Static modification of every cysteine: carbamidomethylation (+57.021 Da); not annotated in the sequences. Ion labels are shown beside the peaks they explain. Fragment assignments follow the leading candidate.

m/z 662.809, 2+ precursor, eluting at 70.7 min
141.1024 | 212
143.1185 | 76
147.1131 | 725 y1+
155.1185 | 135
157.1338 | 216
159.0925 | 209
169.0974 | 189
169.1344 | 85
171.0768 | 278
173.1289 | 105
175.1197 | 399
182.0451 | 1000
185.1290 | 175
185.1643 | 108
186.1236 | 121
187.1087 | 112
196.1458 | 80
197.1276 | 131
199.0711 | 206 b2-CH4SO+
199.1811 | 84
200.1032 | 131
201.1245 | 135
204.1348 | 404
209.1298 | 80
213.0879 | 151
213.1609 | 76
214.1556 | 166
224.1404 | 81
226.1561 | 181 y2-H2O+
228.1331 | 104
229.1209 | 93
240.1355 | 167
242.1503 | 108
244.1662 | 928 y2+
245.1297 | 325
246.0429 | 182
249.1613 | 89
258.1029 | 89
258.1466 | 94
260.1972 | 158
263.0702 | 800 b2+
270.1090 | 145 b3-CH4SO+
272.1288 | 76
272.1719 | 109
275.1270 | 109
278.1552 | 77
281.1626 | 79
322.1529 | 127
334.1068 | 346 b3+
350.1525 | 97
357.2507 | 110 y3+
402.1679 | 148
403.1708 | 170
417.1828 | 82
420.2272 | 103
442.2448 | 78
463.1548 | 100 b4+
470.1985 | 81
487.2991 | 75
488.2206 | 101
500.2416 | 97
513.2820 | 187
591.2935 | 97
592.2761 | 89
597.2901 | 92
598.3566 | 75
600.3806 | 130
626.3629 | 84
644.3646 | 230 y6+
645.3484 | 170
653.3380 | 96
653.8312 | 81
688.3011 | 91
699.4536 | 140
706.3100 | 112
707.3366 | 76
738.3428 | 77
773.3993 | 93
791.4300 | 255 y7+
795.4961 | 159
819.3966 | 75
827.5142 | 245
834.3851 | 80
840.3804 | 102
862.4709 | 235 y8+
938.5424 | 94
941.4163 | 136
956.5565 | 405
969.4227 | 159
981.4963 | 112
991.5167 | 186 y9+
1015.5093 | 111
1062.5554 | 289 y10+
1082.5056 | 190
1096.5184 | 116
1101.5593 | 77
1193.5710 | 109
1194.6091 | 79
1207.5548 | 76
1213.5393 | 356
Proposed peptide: DM[+15.9949]AEAFGTEIPK
Confidence: confident
Modifications: oxidation on M2
Chemical formula: C57H89N13O21S
Explained intensity: 28%
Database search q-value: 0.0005
Order not shown by the fragments: D1-M2, G7-E9

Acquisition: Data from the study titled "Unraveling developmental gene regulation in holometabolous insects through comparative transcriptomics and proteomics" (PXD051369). The analysed material came from Bombyx mori. Recorded for this sample: material: whole animal; time: egg, freshly laid (white); stage: egg. The protein sample was treated with trypsin for digestion. Recorded with HCD fragmentation (instrument: Orbitrap Exploris 480).